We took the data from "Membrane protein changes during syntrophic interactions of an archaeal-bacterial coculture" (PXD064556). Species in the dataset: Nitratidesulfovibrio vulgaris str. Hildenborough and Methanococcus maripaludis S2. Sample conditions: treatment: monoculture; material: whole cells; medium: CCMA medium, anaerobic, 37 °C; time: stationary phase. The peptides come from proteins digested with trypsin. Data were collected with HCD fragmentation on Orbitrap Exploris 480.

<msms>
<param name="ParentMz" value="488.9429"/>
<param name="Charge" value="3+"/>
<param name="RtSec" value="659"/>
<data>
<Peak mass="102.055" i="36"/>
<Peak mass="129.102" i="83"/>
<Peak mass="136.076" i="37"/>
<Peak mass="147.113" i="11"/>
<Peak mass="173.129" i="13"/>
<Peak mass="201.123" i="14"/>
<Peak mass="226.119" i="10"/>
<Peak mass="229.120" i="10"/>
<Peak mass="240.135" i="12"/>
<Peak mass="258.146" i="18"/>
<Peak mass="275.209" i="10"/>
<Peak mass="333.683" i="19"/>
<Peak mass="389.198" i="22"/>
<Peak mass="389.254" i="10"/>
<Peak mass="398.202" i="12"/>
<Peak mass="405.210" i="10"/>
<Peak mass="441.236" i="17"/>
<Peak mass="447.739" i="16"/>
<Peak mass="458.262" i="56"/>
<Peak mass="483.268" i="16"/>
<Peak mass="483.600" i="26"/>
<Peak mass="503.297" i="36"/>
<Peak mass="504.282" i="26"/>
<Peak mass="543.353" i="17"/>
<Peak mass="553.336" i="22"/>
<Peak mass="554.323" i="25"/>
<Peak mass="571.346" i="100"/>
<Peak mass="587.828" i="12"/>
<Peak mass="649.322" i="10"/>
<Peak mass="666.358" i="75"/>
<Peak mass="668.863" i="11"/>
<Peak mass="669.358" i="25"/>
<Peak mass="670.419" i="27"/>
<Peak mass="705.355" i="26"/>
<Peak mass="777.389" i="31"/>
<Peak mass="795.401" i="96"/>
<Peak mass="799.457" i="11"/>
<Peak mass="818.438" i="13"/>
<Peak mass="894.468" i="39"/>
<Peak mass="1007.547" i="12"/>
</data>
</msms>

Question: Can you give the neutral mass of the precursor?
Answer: With 1.00728 as the proton mass, (m/z − 1.00728) × 3 = 1463.807 Da.

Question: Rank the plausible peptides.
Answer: KETVLVEYNNKK
How sure: 0.99

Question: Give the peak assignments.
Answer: imm. E at 102.055, y1-H2O at 129.102, imm. Y at 136.076, y1 at 147.113, int TV-CO at 173.129, int TV at 201.123, int VE at 229.120, b2-H2O at 240.135, b2 at 258.146, y2 at 275.209, y5(2+) at 333.683, y6-H2O(2+) at 389.198, y3 at 389.254, y6(2+) at 398.202, b4-NH3 at 441.236, y7(2+) at 447.739, b4 at 458.262, precursor-NH3(3+) at 483.268, precursor-NH3(3+) iso1 at 483.600, y4 at 503.297, y8(2+) at 504.282, a5 at 543.353, b5-H2O at 553.336, b5-NH3 at 554.323, b5 at 571.346, y5-NH3 at 649.322, y5 at 666.358, y11(2+) at 668.863, b6 at 670.419, y6-H2O at 777.389, y6 at 795.401, b7 at 799.457, y7 at 894.468, y8 at 1007.547

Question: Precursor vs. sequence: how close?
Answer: The mass error is +5.8 ppm, as the calculated m/z is 488.9401.

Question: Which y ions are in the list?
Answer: y1, y2, y3, y4, y5, y6, y7, y8 and y11.